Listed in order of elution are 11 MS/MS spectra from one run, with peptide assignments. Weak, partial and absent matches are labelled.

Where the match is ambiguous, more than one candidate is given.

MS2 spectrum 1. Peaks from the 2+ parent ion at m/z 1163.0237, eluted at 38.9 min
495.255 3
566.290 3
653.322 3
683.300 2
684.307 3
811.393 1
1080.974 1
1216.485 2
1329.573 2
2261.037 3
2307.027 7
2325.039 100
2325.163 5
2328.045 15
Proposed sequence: DPNNELSM(ox)NGQLGQSASAGYQK
Estimated confidence: probable
Peak identities:
y4: 495.255
y5: 566.290
y6: 653.322
b6: 683.300
y8: 811.393
b11: 1216.485
b12: 1329.573
precursor: 2325.039

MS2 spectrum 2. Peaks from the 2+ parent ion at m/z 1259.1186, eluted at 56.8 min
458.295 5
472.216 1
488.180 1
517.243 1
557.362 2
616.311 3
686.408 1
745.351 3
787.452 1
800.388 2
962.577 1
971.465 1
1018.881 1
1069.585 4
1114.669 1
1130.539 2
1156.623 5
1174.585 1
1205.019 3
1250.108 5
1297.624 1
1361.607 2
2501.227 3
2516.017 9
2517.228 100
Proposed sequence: AVSQMVEQM(ox)NQVSPQGTEVTLPK
Estimated confidence: probable
Peak identities:
y4: 458.295
b5: 517.243
y5: 557.362
b6: 616.311
y6: 686.408
b7: 745.351
y7: 787.452
y10: 1069.585
y20++: 1130.539
y11: 1156.623
precursor-H2O++: 1250.108
b12: 1361.607
precursor: 2517.228

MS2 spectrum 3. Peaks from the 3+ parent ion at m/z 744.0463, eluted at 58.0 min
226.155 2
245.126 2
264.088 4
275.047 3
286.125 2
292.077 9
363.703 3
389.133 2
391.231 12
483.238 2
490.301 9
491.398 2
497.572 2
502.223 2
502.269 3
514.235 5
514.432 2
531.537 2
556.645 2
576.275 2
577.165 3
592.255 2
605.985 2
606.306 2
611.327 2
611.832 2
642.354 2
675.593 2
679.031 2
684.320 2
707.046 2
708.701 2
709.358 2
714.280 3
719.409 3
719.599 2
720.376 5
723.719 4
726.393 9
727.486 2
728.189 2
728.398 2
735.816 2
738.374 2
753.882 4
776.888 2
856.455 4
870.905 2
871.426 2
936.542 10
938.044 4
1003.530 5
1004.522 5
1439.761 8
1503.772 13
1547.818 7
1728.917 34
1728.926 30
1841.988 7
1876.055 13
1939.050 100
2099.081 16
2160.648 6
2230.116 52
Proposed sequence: MC(cam)PLPKPM(ox)QKPGMIDVPFK
Estimated confidence: probable
Peak identities:
internal PK: 226.155
internal PF: 245.126
a2: 264.088
b2: 292.077
b3: 389.133
y3: 391.231
y4: 490.301
b4: 502.223
y9++: 502.269
internal PGMID: 514.235
b6-H2O: 709.358
internal PKPM(ox)QK: 726.393
precursor-NH3+++: 738.374
y15-NH3++: 856.455
b15++: 870.905
y9: 1003.530
y13-CH4SO: 1439.761
y13: 1503.772
y15: 1728.917
y16: 1841.988
y17: 1939.050
y18: 2099.081
precursor: 2230.116

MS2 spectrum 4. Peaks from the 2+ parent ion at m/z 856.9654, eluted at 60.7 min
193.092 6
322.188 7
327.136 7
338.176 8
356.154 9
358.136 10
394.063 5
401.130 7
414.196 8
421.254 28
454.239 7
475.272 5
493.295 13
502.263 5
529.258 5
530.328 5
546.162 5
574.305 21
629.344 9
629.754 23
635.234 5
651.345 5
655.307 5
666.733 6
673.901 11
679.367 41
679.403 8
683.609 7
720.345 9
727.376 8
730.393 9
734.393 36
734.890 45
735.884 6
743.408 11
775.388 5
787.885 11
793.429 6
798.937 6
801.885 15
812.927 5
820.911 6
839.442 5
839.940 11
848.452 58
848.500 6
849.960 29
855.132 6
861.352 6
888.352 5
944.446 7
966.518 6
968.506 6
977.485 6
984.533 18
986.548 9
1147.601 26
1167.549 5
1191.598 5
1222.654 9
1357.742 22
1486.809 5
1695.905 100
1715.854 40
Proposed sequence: QVQPLYQNLHAFVR
Estimated confidence: probable
Peak identities:
internal LHA: 322.188
b3-H2O: 338.176
y3: 421.254
y4-NH3: 475.272
internal QPLY: 502.263
y9++: 574.305
y5: 629.344
y11++: 679.367
y12-NH3++: 734.890
y12++: 743.408
b7-H2O: 839.442
precursor-NH3++: 848.452
y8: 984.533
y9: 1147.601
y11: 1357.742

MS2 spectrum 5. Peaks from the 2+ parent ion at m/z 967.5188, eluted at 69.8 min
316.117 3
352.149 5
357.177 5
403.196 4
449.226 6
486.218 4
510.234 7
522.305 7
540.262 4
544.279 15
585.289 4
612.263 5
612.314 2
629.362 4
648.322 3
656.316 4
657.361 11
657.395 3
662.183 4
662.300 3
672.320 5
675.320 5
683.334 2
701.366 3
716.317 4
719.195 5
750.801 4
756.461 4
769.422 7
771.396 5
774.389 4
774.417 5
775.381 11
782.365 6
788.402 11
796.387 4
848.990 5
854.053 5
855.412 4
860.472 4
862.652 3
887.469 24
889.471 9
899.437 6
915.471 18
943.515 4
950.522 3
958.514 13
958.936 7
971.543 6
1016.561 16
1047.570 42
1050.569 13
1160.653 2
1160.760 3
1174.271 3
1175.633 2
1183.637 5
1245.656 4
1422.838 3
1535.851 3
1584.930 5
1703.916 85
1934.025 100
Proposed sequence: MVPADFLIPAQTQHPIR
Estimated confidence: confident
Peak identities:
y4: 522.305
internal PADFL: 544.279
internal PADFLI: 657.361
b7: 774.389
b14++: 775.381
b8: 887.469
y8: 950.522
precursor-H2O++: 958.514
y9: 1047.570
y10: 1160.653
b11: 1183.637
y13: 1535.851
y15: 1703.916
precursor: 1934.025

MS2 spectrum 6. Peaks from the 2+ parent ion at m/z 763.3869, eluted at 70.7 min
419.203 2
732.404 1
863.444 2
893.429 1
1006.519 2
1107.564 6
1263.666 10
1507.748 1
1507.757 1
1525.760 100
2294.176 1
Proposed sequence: FDRPFMVIVMDR
Estimated confidence: confident
Peak identities:
b3: 419.203
y6: 732.404
y7: 863.444
b7: 893.429
b8: 1006.519
y9: 1107.564
y10: 1263.666
precursor: 1525.760

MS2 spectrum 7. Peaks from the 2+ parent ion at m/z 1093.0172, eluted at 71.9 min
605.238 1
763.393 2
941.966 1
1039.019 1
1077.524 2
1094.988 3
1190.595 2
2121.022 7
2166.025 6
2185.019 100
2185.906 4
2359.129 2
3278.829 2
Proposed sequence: M(ox)PLSC(cam)YQVLAQDC(cam)TIELK
Estimated confidence: possible
Peak identities:
b5: 605.238
y6: 763.393
y9: 1077.524
y10: 1190.595

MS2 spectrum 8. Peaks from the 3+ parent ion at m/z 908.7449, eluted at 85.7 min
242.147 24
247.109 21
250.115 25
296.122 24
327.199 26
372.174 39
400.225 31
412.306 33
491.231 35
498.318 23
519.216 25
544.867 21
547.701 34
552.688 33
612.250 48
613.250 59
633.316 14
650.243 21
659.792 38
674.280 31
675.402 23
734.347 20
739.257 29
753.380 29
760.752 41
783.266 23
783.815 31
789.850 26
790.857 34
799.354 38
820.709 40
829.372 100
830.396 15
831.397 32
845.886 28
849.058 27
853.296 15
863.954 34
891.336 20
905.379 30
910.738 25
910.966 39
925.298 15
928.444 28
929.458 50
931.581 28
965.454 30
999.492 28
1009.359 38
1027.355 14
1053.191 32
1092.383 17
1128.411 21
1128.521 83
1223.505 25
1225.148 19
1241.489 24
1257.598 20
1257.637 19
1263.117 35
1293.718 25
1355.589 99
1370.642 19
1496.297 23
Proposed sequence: VSM(ox)EM(ox)EGGSSTILLEEAVTQDFYR
Estimated confidence: probable
Peak identities:
internal LEE: 372.174
y8-H2O++: 491.231
b6: 739.257
y6: 829.372
b8: 853.296
y7: 928.444
y8: 999.492
b10-H2O: 1009.359
b10: 1027.355
b11: 1128.411
y9: 1128.521
b12: 1241.489
y11: 1370.642

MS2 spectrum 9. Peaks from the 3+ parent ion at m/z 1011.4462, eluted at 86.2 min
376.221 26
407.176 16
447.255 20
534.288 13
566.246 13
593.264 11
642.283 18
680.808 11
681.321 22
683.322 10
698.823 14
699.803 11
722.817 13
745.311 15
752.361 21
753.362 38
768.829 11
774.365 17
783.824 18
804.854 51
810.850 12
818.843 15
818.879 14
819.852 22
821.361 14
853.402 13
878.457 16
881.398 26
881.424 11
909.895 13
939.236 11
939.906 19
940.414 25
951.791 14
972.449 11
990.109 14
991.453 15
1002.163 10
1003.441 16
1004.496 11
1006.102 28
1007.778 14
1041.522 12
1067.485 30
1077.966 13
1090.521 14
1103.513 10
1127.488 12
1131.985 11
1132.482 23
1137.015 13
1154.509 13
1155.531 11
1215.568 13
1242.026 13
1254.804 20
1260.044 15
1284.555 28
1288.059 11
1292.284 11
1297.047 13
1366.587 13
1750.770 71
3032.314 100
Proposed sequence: LETDGTM(ox)HVTLC(cam)DFIESWEAM(ox)SATQK
Estimated confidence: probable
Peak identities:
y3: 376.221
y4: 447.255
y5: 534.288
y11++: 642.283
y6: 681.321
y12++: 698.823
b13++: 745.311
y7: 752.361
b14++: 818.843
y14-NH3++: 821.361
y8: 881.398
y15++: 909.895
b16++: 939.906
b16++ iso1: 940.414
precursor-CH4SO+++: 990.109
y9: 1067.485
y10-CH4SO: 1090.521
b19-H2O++: 1131.985
b19-H2O++ iso1: 1132.482
y10: 1154.509
b22-H2O++: 1284.555
precursor: 3032.314

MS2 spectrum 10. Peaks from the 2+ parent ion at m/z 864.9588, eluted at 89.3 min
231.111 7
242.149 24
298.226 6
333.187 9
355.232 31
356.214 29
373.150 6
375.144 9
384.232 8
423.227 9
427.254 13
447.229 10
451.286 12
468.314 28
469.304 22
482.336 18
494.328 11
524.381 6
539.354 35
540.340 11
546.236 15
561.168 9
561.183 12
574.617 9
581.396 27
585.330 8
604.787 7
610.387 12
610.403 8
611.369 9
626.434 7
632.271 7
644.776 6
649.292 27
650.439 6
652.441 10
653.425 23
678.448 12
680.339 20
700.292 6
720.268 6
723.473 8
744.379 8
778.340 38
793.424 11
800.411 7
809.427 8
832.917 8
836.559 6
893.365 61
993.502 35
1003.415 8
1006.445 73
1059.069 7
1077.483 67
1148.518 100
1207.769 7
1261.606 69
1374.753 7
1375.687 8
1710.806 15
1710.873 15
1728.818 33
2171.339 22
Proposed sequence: LQIILAALDESDNWK
Estimated confidence: confident
Peak identities:
b2: 242.149
y2: 333.187
b3: 355.232
y3: 447.229
b4-NH3: 451.286
b4: 468.314
b5: 581.396
y5-NH3: 632.271
y5: 649.292
b6: 652.441
b7: 723.473
y13++: 744.379
y6: 778.340
b8: 836.559
y7: 893.365
y8: 1006.445
y9: 1077.483
y10: 1148.518
y11: 1261.606

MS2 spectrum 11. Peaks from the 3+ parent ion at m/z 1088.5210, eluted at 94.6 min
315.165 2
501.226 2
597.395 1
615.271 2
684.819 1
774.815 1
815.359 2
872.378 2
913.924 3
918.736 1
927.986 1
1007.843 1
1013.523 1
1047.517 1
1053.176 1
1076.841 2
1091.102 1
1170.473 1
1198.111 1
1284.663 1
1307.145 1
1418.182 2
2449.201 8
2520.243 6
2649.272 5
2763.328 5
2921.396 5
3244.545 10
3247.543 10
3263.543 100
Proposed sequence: AGDVSANEAGQTLLIAFNHLAAETDLM(ox)EM(ox)AK
Estimated confidence: probable
Peak identities:
b6: 501.226
b7: 615.271
b9: 815.359
b10: 872.378
b21++: 1047.517
b24++: 1198.111
y22: 2449.201
y23: 2520.243
y24: 2649.272
y25: 2763.328
y27: 2921.396
precursor: 3263.543

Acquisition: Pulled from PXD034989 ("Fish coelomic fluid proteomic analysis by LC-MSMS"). Proteolysis: trypsin. Instrument: timsTOF Pro.